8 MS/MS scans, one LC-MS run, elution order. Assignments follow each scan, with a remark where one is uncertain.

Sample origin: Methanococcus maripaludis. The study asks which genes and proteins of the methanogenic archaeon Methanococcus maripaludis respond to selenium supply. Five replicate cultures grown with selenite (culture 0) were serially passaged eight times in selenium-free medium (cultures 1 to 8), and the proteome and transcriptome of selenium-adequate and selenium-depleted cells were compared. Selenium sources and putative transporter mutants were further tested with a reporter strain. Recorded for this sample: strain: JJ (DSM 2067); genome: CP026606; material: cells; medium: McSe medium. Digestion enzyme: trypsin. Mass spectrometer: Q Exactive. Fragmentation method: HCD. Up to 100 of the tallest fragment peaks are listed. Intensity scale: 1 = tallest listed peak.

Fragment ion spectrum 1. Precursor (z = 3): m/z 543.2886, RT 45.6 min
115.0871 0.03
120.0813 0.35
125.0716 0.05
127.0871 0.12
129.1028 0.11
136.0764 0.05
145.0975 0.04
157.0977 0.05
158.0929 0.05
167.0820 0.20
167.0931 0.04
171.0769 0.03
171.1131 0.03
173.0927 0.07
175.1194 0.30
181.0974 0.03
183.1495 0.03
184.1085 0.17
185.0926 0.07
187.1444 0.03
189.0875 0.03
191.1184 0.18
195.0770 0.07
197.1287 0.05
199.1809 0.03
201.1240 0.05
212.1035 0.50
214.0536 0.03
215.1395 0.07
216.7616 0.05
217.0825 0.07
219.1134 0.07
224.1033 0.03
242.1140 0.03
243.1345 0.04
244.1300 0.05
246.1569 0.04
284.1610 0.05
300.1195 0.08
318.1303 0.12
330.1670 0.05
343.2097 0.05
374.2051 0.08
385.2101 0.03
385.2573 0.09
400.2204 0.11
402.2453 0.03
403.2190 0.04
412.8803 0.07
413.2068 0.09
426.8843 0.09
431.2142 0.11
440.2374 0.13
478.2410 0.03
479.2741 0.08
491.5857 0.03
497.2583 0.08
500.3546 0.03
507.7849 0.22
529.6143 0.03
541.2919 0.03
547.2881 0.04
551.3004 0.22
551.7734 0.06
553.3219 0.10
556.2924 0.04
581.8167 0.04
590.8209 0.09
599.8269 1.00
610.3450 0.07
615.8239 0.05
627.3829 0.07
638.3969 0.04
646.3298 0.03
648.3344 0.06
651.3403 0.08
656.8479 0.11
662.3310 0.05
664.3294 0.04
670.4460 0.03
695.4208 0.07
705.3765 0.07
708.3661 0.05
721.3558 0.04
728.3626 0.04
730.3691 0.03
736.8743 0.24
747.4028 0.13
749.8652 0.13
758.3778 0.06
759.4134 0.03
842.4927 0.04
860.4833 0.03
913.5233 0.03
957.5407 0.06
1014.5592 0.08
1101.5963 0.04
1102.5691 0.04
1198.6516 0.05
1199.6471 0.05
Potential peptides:
- FAPNPSGPLHIGH[Carbamidomethyl]AR | 65%
- FAPNPSGPLH[Carbamidomethyl]IGHAR | 10%
Positional isomers that this scan does not fully resolve.
What each peak is, assuming the first: 120.0813 F immonium, 157.0977 int. PS-28, 158.0929 y1-17, 167.0820 int. PS-18, 171.1131 int. IG, 175.1194 y1, 184.1085 int. PN-28, 185.0926 int. PS, 191.1184 a2, 212.1035 int. PN, 219.1134 b2, 224.1033 int. PSG-18, 242.1140 int. PSG, 246.1569 y2, 374.2051 y6^2, 440.2374 y3, 479.2741 y8^2, 497.2583 y4, 507.7849 y9^2, 551.3004 y10^2, 590.8209 y11-18^2, 599.8269 y11^2, 610.3450 y5, 648.3344 y12-17^2, 656.8479 y12^2, 705.3765 y13^2, 730.3691 y6-17, 747.4028 y6, 860.4833 y7, 957.5407 y8, 1014.5592 y9, 1101.5963 y10, 1198.6516 y11, 1199.6471 y11 iso1

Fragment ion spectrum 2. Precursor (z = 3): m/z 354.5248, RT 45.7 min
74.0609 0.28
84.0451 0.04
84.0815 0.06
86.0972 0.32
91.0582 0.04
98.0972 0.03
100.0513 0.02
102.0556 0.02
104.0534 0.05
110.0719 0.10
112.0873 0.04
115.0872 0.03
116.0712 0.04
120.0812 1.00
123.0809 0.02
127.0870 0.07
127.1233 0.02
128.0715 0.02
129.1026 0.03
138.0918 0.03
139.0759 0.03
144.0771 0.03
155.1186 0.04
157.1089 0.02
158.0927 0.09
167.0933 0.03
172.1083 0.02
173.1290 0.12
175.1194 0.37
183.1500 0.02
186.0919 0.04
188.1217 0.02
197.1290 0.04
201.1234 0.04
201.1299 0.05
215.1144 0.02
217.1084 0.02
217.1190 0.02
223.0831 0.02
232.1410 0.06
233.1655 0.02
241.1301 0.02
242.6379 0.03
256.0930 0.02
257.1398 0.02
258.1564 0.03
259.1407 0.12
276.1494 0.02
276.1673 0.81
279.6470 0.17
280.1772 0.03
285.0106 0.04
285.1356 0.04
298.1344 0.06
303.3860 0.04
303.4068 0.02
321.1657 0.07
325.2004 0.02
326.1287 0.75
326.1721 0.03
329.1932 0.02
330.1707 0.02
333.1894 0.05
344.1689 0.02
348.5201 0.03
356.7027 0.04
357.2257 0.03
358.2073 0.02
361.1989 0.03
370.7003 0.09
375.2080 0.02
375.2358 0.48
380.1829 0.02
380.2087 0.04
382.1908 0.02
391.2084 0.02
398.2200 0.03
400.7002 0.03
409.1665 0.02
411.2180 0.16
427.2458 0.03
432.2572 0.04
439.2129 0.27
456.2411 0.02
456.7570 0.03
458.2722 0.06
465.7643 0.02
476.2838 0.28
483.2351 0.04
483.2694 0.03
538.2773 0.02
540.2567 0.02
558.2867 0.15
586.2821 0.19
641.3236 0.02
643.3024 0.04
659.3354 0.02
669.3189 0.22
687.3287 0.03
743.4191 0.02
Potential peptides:
- MH[Carbamidomethyl]IFTVTR | 50%
- [Carbamidomethyl]-MHIFTVTR | 25%
Positional isomers that this scan does not fully resolve.
What each peak is, assuming the first: 74.0609 T immonium, 86.0972 L/I immonium, 104.0534 M immonium, 110.0719 H immonium, 112.0873 R-17 immonium, 120.0812 F immonium, 157.1089 y1-18, 158.0927 y1-17, 173.1290 int. TV-28, 175.1194 y1, 188.1217 y3^2, 201.1234 int. TV, 258.1564 y2-18, 259.1407 y2-17, 276.1673 y2, 298.1344 a2, 326.1287 b2, 344.1689 b5^2, 348.5201 precursor-18^3, 357.2257 y3-18, 358.2073 y3-17, 375.2358 y3, 411.2180 a3, 439.2129 b3, 456.7570 y7-18^2, 458.2722 y4-18, 465.7643 y7^2, 476.2838 y4, 558.2867 a4, 586.2821 b4, 659.3354 a5, 669.3189 b5-18, 687.3287 b5

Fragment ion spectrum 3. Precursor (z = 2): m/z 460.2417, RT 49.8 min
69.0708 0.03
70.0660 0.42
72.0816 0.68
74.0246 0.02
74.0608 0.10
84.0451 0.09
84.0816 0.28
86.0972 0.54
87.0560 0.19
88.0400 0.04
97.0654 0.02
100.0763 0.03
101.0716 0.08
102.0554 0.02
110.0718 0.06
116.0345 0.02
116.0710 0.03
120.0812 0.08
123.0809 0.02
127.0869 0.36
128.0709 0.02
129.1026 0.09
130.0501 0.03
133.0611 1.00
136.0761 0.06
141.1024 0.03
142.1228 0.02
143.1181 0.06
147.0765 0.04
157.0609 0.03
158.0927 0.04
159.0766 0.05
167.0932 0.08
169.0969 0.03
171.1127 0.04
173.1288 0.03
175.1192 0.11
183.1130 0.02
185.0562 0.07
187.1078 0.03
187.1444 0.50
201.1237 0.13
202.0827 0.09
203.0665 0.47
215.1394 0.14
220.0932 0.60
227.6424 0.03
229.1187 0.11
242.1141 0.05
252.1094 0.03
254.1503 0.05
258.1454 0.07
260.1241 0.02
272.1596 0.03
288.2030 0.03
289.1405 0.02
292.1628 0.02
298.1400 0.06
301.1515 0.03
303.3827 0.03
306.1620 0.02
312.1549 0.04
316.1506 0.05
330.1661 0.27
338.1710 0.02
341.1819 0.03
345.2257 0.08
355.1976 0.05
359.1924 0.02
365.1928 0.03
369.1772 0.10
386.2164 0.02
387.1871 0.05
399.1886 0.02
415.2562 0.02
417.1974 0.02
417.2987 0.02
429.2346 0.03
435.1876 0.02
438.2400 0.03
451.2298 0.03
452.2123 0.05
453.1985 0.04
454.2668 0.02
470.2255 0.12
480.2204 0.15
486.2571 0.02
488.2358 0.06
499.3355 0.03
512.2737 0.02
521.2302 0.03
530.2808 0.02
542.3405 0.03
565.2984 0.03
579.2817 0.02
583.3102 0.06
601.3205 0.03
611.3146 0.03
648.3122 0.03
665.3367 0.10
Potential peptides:
- TLDISAVSN | 95%
Calculated mass: 918.4658 Da
Backbone bonds with an ion: 6 of 8
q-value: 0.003
What each peak is: 72.0816 V immonium, 74.0608 a1, 86.0972 L/I immonium, 87.0560 N immonium, 88.0400 D immonium, 116.0345 y1-17, 133.0611 y1, 143.1181 int. AV-28, 159.0766 int. SA, 169.0969 int. VS-18, 171.1127 int. AV, 173.1288 int. IS-28, 183.1130 int. IS-18, 187.1078 int. VS, 187.1444 a2, 201.1237 int. IS, 202.0827 y2-18, 203.0665 y2-17, 215.1394 b2, 220.0932 y2, 229.1187 int. LD, 254.1503 int. ISA-18, 258.1454 int. SAV, 272.1596 int. ISA, 298.1400 int. DIS-18, 301.1515 y3-18, 312.1549 b3-18, 316.1506 int. DIS, 330.1661 b3, 387.1871 int. DISA, 429.2346 int. LDIS, 512.2737 b5-18, 530.2808 b5, 583.3102 b6-18, 601.3205 b6

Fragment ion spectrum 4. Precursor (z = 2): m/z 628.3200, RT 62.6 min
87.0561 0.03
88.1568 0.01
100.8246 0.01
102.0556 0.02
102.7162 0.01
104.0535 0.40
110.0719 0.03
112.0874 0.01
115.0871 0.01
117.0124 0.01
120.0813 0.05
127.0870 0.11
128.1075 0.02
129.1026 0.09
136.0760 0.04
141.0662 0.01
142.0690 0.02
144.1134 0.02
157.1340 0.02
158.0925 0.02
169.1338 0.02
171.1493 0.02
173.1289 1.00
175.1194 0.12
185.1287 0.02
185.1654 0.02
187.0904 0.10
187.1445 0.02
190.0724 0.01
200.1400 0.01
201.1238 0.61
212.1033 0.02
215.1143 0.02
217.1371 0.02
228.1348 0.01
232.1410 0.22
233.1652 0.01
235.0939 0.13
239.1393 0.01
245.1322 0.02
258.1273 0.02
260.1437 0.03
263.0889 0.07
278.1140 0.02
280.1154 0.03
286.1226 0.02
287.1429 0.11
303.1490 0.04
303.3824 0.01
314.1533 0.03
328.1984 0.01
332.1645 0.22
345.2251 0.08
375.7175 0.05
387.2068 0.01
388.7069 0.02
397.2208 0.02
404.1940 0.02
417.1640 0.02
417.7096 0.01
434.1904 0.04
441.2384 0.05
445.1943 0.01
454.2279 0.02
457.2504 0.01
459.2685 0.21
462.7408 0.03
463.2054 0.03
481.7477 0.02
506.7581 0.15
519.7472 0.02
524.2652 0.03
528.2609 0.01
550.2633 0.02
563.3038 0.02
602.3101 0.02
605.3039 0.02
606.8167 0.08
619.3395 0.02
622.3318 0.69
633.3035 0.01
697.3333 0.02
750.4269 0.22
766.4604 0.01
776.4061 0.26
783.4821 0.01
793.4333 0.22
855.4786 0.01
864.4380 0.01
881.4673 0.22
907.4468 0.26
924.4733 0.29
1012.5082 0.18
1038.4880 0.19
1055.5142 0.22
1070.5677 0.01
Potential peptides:
- SLMMK[Carbamyl]YNIGR | 90%
Calculated mass: 1254.6213 Da
Backbone bonds with an ion: 8 of 9
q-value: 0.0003
What each peak is: 87.0561 N immonium, 104.0535 M immonium, 112.0874 R-17 immonium, 136.0760 Y immonium, 158.0925 y1-17, 173.1289 a2, 175.1194 y1, 200.1400 int. NI-28, 201.1238 b2, 215.1143 y2-17, 217.1371 int. LM-28, 228.1348 int. NI, 232.1410 y2, 235.0939 int. MM-28, 245.1322 int. LM, 263.0889 int. MM, 278.1140 int. YN, 303.1490 int. MK[Carbamyl], 314.1533 b3-18, 328.1984 y3-17, 332.1645 b3, 345.2251 y3, 388.7069 y6-17^2, 397.2208 y6^2, 434.1904 int. MMK[Carbamyl], 445.1943 b4-18, 454.2279 y7-17^2, 459.2685 y4, 462.7408 y7^2, 463.2054 b4, 519.7472 y8-17^2, 528.2609 y8^2, 605.3039 y5-17, 622.3318 y5, 776.4061 y6-17, 793.4333 y6, 907.4468 y7-17, 924.4733 y7, 1038.4880 y8-17, 1055.5142 y8

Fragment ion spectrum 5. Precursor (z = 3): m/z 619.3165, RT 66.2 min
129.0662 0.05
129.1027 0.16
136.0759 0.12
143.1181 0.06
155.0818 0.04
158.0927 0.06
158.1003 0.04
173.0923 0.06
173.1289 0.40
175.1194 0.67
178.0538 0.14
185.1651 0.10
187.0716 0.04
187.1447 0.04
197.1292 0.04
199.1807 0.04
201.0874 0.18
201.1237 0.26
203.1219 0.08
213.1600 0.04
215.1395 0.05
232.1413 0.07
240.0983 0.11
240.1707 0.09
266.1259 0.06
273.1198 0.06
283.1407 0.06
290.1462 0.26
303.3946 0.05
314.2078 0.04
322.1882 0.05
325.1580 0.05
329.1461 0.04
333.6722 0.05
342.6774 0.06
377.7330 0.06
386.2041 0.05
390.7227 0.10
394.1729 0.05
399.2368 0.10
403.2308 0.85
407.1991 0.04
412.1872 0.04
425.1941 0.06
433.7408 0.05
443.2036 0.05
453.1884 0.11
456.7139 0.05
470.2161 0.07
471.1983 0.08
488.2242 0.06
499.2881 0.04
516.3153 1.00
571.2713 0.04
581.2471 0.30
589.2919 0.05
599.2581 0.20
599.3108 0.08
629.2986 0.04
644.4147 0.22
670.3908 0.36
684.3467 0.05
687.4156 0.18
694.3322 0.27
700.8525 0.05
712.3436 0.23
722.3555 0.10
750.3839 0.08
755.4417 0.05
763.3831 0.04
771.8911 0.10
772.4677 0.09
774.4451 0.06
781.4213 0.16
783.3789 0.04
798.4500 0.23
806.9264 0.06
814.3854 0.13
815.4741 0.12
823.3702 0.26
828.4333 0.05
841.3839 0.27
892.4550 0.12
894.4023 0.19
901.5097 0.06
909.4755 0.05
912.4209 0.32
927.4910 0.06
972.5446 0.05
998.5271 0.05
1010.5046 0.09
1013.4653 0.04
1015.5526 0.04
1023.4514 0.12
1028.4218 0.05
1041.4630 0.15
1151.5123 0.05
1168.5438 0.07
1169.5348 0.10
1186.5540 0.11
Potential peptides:
- EGFHQLEAEQK[Carbamyl]ILDR | 90%
Calculated mass: 1854.9224 Da
Backbone bonds with an ion: 12 of 14
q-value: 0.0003
What each peak is: 158.0927 y1-17, 173.0923 int. EA-28, 175.1194 y1, 187.0716 b2, 201.0874 int. EA, 266.1259 int. HQ, 273.1198 y2-17, 290.1462 y2, 329.1461 int. AEQ, 386.2041 y3-17, 399.2368 y6-18^2, 403.2308 y3, 412.1872 b7-18^2, 443.2036 a4, 453.1884 b4-18, 456.7139 b8^2, 470.2161 int. GFHQ, 471.1983 b4, 499.2881 y4-17, 516.3153 y4, 581.2471 b5-18, 599.2581 b5, 670.3908 y5-17, 684.3467 a6, 687.4156 y5, 694.3322 b6-18, 712.3436 b6, 798.4500 y6-17, 815.4741 y6, 823.3702 b7-18, 841.3839 b7, 912.4209 b8, 927.4910 y7-17, 998.5271 y8-17, 1013.4653 a9, 1015.5526 y8, 1023.4514 b9-18, 1041.4630 b9, 1151.5123 b10-18

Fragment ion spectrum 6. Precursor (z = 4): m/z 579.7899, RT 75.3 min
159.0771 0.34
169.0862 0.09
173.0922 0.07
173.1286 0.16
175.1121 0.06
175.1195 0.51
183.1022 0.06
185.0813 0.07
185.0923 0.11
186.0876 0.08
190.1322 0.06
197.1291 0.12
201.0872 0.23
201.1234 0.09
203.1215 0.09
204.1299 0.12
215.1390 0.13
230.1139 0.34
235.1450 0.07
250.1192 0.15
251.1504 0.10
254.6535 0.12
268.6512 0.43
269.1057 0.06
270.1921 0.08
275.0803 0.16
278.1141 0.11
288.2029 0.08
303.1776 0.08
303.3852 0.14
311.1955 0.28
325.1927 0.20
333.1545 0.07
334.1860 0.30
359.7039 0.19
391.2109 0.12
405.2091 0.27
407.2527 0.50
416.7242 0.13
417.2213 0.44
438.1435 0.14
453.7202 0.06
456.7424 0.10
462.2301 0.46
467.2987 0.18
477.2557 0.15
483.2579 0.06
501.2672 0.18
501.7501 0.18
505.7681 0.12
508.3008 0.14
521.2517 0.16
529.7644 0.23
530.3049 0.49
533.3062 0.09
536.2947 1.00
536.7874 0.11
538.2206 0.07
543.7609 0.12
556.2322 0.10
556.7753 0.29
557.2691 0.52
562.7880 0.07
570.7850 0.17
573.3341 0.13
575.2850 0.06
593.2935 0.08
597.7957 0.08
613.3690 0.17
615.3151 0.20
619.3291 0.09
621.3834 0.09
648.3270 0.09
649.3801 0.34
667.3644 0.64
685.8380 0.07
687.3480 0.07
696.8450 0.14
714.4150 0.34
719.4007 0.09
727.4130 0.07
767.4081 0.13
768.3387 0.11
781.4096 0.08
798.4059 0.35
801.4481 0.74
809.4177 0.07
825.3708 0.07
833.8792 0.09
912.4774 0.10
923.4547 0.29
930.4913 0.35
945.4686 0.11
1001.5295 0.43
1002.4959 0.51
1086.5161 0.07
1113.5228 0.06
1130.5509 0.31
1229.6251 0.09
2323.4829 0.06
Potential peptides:
- RIHEIC[Carbamidomethyl]NYVQGFMHLNQR with an M+1 precursor | 99%
Calculated mass: 2314.1212 Da
Backbone bonds with an ion: 16 of 17
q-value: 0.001
What each peak is: 175.1195 y1, 186.0876 int. QG, 204.1299 b3^2, 250.1192 int. NY-28, 251.1504 int. IH, 268.6512 b4^2, 269.1057 int. MH, 270.1921 b2, 275.0803 int. C[Carbamidomethyl]N, 278.1141 int. NY, 303.1776 y2, 325.1927 b5^2, 333.1545 int. QGF, 334.1860 y5^2, 405.2091 b6^2, 407.2527 b3, 417.2213 y3, 438.1435 int. C[Carbamidomethyl]NY, 453.7202 b7-17^2, 462.2301 b7^2, 501.7501 y8^2, 508.3008 a4, 530.3049 y4, 536.2947 b4, 543.7609 b8^2, 557.2691 y9-17^2, 575.2850 precursor-17^4, 593.2935 b9^2, 615.3151 y10^2, 621.3834 a5, 648.3270 b10-18^2, 649.3801 b5, 667.3644 y5, 685.8380 b11^2, 696.8450 y11^2, 781.4096 a6, 798.4059 y6, 809.4177 b6, 825.3708 y13-17^2, 833.8792 y13^2, 923.4547 b7, 945.4686 y7, 1002.4959 y8, 1086.5161 b8, 1113.5228 y9-17, 1130.5509 y9, 1229.6251 y10

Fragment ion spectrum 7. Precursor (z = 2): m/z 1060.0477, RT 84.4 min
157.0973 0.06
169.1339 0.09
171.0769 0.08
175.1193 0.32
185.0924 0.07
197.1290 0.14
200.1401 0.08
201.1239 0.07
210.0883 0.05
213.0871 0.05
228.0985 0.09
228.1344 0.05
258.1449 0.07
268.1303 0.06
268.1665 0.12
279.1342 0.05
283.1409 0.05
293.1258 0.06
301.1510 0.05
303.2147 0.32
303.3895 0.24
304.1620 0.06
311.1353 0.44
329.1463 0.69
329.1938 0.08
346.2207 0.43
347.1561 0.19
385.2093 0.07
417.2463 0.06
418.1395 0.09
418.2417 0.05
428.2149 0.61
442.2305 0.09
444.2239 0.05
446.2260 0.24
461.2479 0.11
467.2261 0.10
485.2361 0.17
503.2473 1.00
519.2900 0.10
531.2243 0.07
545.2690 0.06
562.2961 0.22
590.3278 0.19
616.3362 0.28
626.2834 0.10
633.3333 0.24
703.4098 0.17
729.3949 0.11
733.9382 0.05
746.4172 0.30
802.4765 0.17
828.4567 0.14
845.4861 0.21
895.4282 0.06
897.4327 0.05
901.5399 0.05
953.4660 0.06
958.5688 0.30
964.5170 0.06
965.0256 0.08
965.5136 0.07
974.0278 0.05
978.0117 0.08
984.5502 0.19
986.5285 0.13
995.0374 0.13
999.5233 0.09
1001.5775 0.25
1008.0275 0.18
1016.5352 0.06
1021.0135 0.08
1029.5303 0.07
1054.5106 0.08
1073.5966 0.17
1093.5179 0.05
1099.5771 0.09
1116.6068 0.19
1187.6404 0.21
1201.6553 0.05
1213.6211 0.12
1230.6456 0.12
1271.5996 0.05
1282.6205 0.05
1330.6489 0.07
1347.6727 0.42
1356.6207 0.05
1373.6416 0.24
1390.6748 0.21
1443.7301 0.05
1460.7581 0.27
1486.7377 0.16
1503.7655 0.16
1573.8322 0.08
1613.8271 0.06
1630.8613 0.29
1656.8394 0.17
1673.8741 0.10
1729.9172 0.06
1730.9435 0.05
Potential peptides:
- KFPTAKYEVTIVDC[Carbamidomethyl]PGHR with an M+1 precursor | 60%
What each peak is: 175.1193 y1, 626.2834 y5, 953.4660 y8, 965.5136 b8, 1054.5106 y9, 1282.6205 y11

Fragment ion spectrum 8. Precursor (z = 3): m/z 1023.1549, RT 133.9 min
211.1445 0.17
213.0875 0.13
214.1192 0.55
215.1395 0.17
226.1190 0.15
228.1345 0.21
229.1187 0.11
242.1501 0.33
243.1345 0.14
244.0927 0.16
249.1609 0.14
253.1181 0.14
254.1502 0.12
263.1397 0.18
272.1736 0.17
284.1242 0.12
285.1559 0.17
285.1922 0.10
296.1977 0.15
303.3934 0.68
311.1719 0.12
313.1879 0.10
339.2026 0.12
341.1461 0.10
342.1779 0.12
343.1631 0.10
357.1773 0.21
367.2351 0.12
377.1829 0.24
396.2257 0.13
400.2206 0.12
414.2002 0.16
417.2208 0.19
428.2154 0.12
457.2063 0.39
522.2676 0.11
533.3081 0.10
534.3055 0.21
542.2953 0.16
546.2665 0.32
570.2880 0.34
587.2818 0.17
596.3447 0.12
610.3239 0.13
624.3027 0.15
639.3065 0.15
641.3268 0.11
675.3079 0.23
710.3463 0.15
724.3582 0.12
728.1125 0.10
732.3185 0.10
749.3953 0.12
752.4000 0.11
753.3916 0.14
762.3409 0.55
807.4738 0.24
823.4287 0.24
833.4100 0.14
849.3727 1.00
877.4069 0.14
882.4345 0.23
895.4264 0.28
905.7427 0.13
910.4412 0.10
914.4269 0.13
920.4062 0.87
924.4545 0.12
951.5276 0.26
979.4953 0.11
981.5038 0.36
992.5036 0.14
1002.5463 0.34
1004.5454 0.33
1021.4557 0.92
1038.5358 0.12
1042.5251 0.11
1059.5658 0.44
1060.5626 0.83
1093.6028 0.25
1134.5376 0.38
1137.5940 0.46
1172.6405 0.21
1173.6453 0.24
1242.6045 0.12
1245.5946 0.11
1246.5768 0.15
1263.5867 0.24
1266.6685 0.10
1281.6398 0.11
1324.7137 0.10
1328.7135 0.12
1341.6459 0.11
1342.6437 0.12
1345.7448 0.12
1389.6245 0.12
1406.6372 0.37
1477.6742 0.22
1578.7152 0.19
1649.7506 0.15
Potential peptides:
- NVQDIASISE[Methyl]EFAATAE[Methyl]ELTASSEEQNR | 40%
- NVQDIASISEE[Methyl]FAATAE[Methyl]ELTASSEEQNR | 40%
Positional isomers that this scan does not fully resolve.
What each peak is, assuming the first: 214.1192 b2, 342.1779 b3, 343.1631 int. VQD, 357.1773 int. QDI, 417.2208 y3, 428.2154 int. QDIA, 457.2063 b4, 542.2953 a5, 546.2665 y4, 570.2880 b5, 624.3027 b6-17, 641.3268 b6, 675.3079 y5, 710.3463 b7-18, 762.3409 y6, 823.4287 b8-18, 849.3727 y7, 920.4062 y8, 1021.4557 y9, 1134.5376 y10, 1263.5867 y11, 1389.6245 y12-17, 1406.6372 y12, 1477.6742 y13, 1578.7152 y14, 1649.7506 y15